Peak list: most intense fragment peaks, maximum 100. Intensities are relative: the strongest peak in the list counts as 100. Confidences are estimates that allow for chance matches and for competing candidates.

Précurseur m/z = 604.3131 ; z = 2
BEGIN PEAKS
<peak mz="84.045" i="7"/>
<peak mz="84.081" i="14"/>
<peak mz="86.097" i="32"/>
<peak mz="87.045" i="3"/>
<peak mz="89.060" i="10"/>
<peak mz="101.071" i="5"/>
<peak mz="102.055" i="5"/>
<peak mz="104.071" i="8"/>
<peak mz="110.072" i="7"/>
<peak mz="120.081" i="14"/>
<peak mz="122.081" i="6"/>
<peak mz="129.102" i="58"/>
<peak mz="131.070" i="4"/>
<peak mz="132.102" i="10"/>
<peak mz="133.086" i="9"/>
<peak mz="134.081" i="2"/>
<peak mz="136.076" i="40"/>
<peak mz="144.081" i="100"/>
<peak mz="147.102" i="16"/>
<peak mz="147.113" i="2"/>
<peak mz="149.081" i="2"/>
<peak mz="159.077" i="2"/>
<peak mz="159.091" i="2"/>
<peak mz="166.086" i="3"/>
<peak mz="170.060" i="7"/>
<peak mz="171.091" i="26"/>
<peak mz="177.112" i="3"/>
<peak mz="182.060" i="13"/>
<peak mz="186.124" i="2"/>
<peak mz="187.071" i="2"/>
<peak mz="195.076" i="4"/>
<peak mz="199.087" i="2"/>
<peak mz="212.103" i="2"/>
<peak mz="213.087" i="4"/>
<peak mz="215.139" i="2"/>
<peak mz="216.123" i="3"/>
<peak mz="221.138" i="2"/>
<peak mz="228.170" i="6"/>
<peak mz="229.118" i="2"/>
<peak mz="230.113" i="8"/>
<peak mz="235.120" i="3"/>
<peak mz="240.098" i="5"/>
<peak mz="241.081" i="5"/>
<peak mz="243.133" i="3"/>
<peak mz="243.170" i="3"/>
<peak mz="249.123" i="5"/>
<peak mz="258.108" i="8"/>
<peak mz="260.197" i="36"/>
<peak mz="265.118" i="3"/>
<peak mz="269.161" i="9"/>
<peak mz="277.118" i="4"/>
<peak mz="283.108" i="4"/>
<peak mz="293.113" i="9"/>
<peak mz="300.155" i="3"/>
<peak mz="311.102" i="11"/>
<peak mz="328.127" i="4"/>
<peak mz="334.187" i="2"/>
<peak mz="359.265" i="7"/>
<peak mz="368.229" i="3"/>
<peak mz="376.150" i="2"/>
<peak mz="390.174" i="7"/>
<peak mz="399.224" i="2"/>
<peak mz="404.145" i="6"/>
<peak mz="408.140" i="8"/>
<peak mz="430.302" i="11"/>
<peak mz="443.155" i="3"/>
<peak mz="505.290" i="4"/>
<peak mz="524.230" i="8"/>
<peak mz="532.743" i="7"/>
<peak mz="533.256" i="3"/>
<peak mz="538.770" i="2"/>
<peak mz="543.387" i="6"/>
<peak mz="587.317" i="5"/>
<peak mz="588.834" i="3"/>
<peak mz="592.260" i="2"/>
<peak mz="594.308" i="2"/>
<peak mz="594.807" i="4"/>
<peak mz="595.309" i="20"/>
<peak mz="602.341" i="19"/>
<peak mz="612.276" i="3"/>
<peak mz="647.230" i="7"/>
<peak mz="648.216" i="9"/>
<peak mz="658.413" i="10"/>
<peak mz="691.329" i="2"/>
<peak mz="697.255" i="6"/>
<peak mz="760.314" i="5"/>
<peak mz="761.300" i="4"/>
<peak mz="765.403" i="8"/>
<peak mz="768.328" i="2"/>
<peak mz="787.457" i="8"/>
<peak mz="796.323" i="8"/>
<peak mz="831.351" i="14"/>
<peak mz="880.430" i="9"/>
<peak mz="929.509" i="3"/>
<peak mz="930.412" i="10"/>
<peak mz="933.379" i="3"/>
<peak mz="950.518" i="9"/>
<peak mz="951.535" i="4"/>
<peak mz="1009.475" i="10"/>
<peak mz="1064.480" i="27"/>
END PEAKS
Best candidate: QEYEDIAVKL
Probability: 99%
PTMs: none
Cleavages seen: 8 of 9
From protein: UDP-N-acetylglucosamine--peptide N-acetylglucosaminyltransferase 110 kDa subunit (OGT, O15294)
Neutral mass: 1206.612 Da
Identified fragments: {"imm. E-18": 84.045, "imm. K-17": 84.081, "imm. L/I": 86.097, "a1": 101.071, "imm. E": 102.055, "y1": 132.102, "imm. Y": 136.076, "a2": 230.113, "b2-18": 240.098, "b2-17": 241.081, "y2-17": 243.170, "b2": 258.108, "y2": 260.197, "int(DIA)": 300.155, "y3": 359.265, "int(DIAV)": 399.224, "b3-17": 404.145, "int(YED)": 408.140, "y4": 430.302, "b9^2": 538.770, "y5": 543.387, "precursor-18^2": 595.309, "b5-18": 647.230, "b5-17": 648.216, "y6": 658.413, "b6-18": 760.314, "b6-17": 761.300, "y7": 787.457, "b7-18": 831.351, "b8-18": 930.412, "y8": 950.518}

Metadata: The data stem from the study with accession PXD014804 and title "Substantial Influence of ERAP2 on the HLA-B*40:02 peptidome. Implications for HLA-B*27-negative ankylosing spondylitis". The biological material was derived from Homo sapiens. Sample details: strain: HMy2.C1R transfected with HLA-B*40:02; material: B lymphoblastoid cells; extract: HLA class I-bound peptides (W6/32 immunoaffinity, acid elution). Protease treatment was omitted before the peptides were measured. Fragmentation by HCD; spectra measured on Q Exactive.